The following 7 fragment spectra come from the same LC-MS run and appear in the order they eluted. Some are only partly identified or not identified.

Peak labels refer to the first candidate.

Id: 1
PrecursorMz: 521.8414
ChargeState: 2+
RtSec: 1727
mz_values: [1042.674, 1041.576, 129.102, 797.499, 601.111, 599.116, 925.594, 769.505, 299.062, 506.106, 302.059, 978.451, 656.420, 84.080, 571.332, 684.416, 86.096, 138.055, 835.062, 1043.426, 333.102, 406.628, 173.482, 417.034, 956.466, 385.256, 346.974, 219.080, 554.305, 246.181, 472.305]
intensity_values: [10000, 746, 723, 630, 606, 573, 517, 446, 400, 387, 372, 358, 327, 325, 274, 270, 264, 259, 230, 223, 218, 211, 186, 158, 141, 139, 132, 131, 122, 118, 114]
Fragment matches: y2 246.18 | b5 571.33 | b6 684.42 | b7 797.50 | b8 925.59 | b5-NH3 554.31 | a6 656.42 | a7 769.51 | precursor 1042.67 | K-NH3 immonium 84.08 | L/I immonium 86.10
Proposed peptide: RQTGKILKV
Probability correct: 0.90
Error: +2.3 ppm; Protein: Arginine--tRNA ligase, cytoplasmic (RARS1, P54136)

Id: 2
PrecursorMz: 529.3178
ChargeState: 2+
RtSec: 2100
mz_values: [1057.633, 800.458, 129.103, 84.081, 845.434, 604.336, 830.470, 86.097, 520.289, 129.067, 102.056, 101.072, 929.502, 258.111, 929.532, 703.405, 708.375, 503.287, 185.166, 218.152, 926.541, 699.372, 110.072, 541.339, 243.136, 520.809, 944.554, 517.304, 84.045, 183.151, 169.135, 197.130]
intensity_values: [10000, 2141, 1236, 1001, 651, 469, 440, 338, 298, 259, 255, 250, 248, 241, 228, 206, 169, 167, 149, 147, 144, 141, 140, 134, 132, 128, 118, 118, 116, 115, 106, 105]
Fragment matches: y4 517.30 | y7 830.47 | y8 929.53 | b5 541.34 | b8 926.54 | y2-H2O 243.14 | precursor-NH3^2 520.81 | precursor 1057.63 | E-H2O immonium 84.05 | K-NH3 immonium 84.08 | L/I immonium 86.10 | Q immonium 101.07 | E immonium 102.06
Proposed peptide: KVAELKQEL
Probability correct: 0.90
Error: +3.0 ppm; Protein: Myocardin-related transcription factor A (MRTFA, Q969V6)

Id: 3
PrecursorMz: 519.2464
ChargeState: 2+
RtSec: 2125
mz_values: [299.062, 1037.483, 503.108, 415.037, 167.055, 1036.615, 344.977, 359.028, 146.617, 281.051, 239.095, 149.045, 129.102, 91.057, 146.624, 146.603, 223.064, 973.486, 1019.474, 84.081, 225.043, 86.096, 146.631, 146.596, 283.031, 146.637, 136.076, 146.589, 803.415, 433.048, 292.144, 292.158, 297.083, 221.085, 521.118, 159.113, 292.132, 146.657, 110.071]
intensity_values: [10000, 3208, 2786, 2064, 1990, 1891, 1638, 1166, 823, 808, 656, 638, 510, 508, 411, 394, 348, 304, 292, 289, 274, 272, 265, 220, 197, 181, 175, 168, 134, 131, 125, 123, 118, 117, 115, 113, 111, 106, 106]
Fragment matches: y7 803.42 | precursor 1037.48 | K-NH3 immonium 84.08 | L/I immonium 86.10
Proposed peptide: M[Oxidation]SAEDIEKV
Probability correct: 0.60

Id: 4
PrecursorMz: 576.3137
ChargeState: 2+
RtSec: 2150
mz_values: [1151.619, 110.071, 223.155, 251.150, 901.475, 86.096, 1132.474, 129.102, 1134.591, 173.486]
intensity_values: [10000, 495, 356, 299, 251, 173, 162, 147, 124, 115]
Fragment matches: y8 901.48 | b2 251.15 | a2 223.16 | precursor 1151.62 | L/I immonium 86.10 | H immonium 110.07
Proposed peptide: HLNDGKINQL
Probability correct: 0.60

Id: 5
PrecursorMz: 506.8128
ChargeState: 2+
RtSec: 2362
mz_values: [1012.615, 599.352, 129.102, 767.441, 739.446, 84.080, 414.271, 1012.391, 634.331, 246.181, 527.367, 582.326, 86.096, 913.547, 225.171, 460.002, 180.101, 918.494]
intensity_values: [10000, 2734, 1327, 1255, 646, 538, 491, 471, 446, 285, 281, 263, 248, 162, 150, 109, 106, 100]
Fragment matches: y2 246.18 | y4 414.27 | b5 599.35 | b7 767.44 | b5-NH3 582.33 | a7 739.45 | precursor 1012.62 | K-NH3 immonium 84.08 | L/I immonium 86.10
Proposed peptide: RILTDPAKV
Probability correct: 0.90
Error: +3.3 ppm; Protein: tRNA N(3)-cytidine methyltransferase METTL8, mitochondrial (METTL8, Q9H825)

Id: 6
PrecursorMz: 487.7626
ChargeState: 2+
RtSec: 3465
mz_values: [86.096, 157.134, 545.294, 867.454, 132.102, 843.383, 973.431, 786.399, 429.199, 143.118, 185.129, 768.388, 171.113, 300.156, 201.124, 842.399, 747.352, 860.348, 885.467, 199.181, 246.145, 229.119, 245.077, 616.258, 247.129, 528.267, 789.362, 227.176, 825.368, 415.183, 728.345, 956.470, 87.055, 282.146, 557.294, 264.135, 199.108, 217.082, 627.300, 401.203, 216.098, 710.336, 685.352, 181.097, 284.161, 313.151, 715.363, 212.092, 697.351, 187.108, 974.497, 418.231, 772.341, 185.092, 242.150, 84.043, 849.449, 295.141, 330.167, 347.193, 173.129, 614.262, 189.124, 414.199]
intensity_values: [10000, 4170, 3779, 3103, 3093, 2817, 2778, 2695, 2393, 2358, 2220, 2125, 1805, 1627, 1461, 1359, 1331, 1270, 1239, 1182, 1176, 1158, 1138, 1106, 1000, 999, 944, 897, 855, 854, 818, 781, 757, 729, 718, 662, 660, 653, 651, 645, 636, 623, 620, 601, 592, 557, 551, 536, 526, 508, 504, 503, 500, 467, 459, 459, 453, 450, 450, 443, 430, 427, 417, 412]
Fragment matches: y2 189.12 | y4 418.23 | b2 171.11 | b3 242.15 | b6 557.29 | b7 685.35 | b8 786.40 | b9 885.47 | y4-NH3 401.20 | y7-H2O 715.36 | b8-H2O 768.39 | b9-H2O 867.45 | a2 143.12 | Q-NH3 immonium 84.04 | L/I immonium 86.10
Proposed peptide: GLATDVQTVA
Probability correct: 0.99
Error: +2.7 ppm; Protein: Proteasome subunit beta type-3 (PSMB3, P49720)
Likely interfering peptide: ALDEPTTNL/2 at m/z 487.25, with y1 132.10 | b2 185.13 | y2 246.15 | b3 300.16 | y3 347.19 | b4 429.20 | y5 545.29 | b6 627.30 | b7 728.35 | y7 789.36

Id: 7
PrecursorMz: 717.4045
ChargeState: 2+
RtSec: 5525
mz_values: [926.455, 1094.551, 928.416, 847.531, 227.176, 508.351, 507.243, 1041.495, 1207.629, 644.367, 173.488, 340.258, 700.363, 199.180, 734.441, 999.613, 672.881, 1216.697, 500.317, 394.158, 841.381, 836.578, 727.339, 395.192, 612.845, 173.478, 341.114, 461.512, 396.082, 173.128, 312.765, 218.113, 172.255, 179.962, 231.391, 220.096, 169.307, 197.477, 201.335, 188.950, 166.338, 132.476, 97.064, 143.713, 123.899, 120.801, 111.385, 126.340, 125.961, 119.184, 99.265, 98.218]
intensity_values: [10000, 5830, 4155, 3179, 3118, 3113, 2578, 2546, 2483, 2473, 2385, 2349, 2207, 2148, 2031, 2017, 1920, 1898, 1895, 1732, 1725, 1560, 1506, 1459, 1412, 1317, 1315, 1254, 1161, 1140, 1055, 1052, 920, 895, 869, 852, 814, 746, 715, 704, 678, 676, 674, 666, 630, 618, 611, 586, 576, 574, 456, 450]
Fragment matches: y3 218.11 | y8 700.36 | y10 926.46 | y12 1094.55 | y13 1207.63 | b2 227.18 | b3 340.26 | b5 508.35 | b7 734.44 | b8 847.53 | b12 1216.70 | a2 199.18 | int. PAPE 395.19
Proposed peptide: LLLPAPELGPSQAGA
Probability correct: 0.90
Error: +1.3 ppm; Protein: Protein canopy homolog 3 (CNPY3, Q9BT09)

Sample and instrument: Sampled organism(s): Homo sapiens. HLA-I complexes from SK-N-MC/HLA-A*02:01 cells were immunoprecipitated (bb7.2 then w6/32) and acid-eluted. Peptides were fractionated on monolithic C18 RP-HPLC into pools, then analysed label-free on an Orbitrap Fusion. Experimental condition: run type: fraction series; strain: SK-N-MC expressing HLA-A*02:01; material: cells; health: Ewing sarcoma; treatment: untreated; extract: HLA class I peptides (bb7.2 immunoprecipitation); fraction: 5. The spectra come from peptides that were not subjected to protease digestion. Recorded on Orbitrap Fusion.